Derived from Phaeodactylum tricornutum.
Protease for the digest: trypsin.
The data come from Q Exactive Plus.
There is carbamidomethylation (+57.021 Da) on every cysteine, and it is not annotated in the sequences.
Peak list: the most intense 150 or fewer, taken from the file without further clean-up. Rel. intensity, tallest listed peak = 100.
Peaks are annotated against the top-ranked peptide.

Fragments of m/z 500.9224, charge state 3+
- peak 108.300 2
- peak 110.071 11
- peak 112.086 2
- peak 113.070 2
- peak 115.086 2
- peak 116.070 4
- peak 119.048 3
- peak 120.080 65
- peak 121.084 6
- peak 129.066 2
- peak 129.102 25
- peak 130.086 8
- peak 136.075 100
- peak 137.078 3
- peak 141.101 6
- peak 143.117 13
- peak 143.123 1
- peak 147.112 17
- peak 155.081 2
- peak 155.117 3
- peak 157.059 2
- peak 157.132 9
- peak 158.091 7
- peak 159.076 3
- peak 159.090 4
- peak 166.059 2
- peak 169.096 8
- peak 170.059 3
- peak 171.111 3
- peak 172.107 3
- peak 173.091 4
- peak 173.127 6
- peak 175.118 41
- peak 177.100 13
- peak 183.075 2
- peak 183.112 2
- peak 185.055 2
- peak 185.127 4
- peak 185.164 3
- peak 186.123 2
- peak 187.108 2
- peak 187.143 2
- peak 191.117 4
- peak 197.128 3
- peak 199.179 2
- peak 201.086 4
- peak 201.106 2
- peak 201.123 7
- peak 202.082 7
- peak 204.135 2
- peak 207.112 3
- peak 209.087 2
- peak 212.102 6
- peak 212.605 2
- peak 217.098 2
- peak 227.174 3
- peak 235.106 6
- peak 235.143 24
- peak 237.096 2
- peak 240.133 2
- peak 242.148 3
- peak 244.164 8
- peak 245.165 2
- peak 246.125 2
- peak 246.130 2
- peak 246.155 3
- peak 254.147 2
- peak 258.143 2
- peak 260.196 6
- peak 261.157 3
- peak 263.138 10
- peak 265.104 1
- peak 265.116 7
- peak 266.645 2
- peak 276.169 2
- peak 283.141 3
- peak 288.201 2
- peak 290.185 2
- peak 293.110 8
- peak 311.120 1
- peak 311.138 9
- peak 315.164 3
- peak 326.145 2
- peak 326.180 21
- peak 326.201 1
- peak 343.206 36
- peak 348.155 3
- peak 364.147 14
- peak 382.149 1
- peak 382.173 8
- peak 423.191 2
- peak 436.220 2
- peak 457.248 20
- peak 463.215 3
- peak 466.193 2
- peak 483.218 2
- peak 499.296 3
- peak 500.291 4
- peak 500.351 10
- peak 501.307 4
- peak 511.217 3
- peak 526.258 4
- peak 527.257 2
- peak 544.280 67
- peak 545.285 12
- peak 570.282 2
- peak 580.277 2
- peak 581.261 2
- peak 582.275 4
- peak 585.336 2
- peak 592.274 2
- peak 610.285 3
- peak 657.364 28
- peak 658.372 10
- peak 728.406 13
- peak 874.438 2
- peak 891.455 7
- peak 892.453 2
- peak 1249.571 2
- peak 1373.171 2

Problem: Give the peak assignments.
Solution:
| m/z | ion |
|---|---|
| 112.086 | imm. R-NH3 |
| 120.080 | imm. F |
| 121.084 | imm. F iso1 |
| 136.075 | imm. Y |
| 137.078 | imm. Y iso1 |
| 141.101 | internal-PA-CO |
| 157.132 | internal-AL-CO |
| 158.091 | y1-NH3 |
| 169.096 | internal-PA |
| 172.107 | y3^2 |
| 173.091 | internal-EA-CO |
| 173.127 | internal-LS-CO |
| 175.118 | y1 |
| 183.075 | internal-EA-H2O |
| 183.112 | internal-LS-H2O |
| 185.127 | internal-AL |
| 201.086 | internal-EA |
| 201.123 | internal-LS |
| 202.082 | internal-SN |
| 207.112 | internal-YA-CO |
| 212.102 | internal-NP |
| 235.106 | internal-YA |
| 235.143 | a2 |
| 246.155 | y2 |
| 263.138 | b2 |
| 265.116 | internal-YE-CO |
| 283.141 | internal-FY-CO |
| 293.110 | internal-YE |
| 311.138 | internal-FY |
| 315.164 | internal-LSN |
| 326.180 | y3-NH3 |
| 343.206 | y3 |
| 348.155 | internal-EAF |
| 364.147 | internal-YEA |
| 382.173 | internal-AFY |
| 457.248 | y4 |
| 463.215 | b4 |
| 511.217 | internal-YEAF |
| 544.280 | y5 |
| 545.285 | y5 iso1 |
| 592.274 | b5-H2O |
| 610.285 | b5 |
| 657.364 | y6 |
| 658.372 | y6 iso1 |
| 728.406 | y7 |
| 874.438 | y8-NH3 |
| 891.455 | y8 |
| 892.453 | y8 iso1 |

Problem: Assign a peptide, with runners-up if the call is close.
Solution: VYEAFYALSNPAR, near certain, 99%

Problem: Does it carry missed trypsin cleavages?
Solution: There are none.